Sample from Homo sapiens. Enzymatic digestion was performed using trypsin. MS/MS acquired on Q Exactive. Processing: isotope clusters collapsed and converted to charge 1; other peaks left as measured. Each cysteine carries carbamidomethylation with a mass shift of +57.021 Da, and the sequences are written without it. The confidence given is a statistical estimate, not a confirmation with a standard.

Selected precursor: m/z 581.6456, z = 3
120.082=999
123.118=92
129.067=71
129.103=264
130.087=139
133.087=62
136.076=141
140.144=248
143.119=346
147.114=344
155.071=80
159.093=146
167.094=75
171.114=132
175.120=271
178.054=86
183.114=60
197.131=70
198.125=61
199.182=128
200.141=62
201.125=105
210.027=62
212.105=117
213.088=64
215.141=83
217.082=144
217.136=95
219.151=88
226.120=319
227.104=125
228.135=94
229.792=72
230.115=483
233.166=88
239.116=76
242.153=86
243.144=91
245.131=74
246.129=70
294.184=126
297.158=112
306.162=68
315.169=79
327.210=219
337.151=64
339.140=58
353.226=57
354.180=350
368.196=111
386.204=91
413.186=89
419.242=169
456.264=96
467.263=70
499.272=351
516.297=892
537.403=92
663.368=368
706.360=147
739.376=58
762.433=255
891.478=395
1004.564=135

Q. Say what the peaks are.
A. y1 +R at 175.12 | y3 +PF at 419.24 | y4 +P at 516.30 | y5 +F at 663.37 | y6 +V at 762.43 | y7 +E at 891.48 | y8 +I at 1004.56 | b2 +IN at 228.14 | b3 +S at 315.17 | b4 +A at 386.20 | b7 +PQQ at 739.38 | y4-NH3 at 499.27 | b3-H2O at 297.16 | b4-H2O at 368.20 | a2 at 200.14 | internal PQ-CO at 198.13 | internal FP-CO at 217.14 | internal PQ at 226.12 | internal QI at 242.15 | internal FP at 245.13 | internal PQQ at 354.18 | internal PQQI at 467.26 | imm(F) at 120.08

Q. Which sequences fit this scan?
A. INSAPQQIEVFPPFR
Confidence: confident

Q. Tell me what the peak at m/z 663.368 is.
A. m/z: 663.368 | Ion: y5 | Description: the last 5 residues (FPPFR), charge 1+

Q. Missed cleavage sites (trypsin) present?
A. Zero missed sites.